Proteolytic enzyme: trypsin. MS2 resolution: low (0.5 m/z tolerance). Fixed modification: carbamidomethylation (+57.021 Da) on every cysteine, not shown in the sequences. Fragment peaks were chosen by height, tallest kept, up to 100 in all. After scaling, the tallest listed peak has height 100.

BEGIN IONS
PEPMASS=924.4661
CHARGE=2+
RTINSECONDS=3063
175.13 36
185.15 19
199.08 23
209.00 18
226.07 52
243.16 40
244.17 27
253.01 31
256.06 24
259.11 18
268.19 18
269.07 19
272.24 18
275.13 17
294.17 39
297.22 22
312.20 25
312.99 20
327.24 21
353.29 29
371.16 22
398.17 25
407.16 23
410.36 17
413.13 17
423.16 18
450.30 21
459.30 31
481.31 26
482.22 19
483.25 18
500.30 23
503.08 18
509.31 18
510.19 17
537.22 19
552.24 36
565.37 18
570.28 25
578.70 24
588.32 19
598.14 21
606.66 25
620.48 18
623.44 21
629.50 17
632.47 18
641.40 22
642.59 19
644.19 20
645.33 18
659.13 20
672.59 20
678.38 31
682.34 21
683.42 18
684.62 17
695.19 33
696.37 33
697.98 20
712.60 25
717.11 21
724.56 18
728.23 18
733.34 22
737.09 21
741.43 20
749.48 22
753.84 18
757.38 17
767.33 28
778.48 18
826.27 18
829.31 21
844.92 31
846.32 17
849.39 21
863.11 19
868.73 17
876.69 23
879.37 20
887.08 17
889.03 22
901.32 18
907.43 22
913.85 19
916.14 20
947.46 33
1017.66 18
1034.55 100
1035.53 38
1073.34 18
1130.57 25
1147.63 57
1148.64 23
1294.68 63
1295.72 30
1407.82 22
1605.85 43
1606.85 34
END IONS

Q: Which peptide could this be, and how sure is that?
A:
* NQPTLFISTNSGPSAASR, firm

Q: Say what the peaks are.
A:
y1	175.13
y6	588.32
y7	645.33
y9	846.32
y10	947.46
y11	1034.55
y12	1147.63
y13	1294.68
y14	1407.82
y16	1605.85
b2	243.16
y12-NH3	1130.57
b2-NH3	226.07
b4-H2O	423.16
b5-NH3	537.22
a3	312.20
y11 isotope	1035.53
y12 isotope	1148.64
y13 isotope	1295.72
y16 isotope	1606.85

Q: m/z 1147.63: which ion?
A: m/z 1147.63: y12, the last 12 residues (ISTNSGPSAASR), charge 1+.

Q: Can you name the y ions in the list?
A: y1, y6, y7, y9, y10, y11, y12, y13, y14 and y16.

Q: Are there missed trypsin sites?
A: There are none.

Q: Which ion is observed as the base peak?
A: It is y11 at m/z 1034.55: the last 11 residues (STNSGPSAASR), charge 1+.